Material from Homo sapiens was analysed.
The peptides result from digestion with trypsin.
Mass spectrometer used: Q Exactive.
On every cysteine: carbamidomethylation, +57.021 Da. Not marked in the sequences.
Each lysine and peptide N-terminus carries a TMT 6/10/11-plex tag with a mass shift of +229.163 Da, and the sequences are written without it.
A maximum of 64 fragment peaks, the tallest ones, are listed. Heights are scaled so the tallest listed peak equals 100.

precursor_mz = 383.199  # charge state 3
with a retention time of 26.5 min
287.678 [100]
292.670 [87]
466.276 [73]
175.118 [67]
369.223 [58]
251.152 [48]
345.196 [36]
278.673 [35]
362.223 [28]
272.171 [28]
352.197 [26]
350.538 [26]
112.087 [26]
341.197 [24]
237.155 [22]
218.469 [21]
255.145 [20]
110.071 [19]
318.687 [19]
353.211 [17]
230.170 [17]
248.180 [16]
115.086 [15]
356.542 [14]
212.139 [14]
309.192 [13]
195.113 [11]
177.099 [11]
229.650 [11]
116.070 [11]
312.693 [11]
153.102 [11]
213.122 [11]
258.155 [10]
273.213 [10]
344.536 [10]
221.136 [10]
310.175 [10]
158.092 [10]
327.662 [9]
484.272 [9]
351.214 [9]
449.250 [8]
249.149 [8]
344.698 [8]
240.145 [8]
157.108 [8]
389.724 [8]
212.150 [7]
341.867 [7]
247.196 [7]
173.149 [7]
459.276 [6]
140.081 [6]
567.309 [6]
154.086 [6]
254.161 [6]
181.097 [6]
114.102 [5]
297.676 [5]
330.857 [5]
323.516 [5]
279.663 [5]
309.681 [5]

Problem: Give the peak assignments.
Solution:
- 175.118: y1
- 272.171: y2
- 369.223: y3
- 466.276: y4
- 345.196: b1
- 251.152: b2^2
- 157.108: y1-H2O
- 158.092: y1-NH3
- 254.161: y2-H2O
- 255.145: y2-NH3
- 351.214: y3-H2O
- 352.197: y3-NH3
- 449.250: y4-NH3
- 353.211: y6-H3PO4^2
- 484.272: b2-NH3
- 292.670: b3-H3PO4^2
- 341.197: b4-H3PO4^2
- 389.724: b5-H3PO4^2
- 350.538: precursor-H3PO4^3
- 195.113: int(PP)
- 112.087: imm R-NH3
- 230.170: tag ion

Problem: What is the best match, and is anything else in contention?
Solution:
#1 DRT(ph)PPPR (confident)

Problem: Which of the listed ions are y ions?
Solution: y1, y2, y3 and y4.

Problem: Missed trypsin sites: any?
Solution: 1; cleavage was missed after R2.

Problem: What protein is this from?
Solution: Putative ribosomal protein eS26-like (RPS26P11, Q5JNZ5), residues 94 to 100 (other genes whose proteins hold it: 1).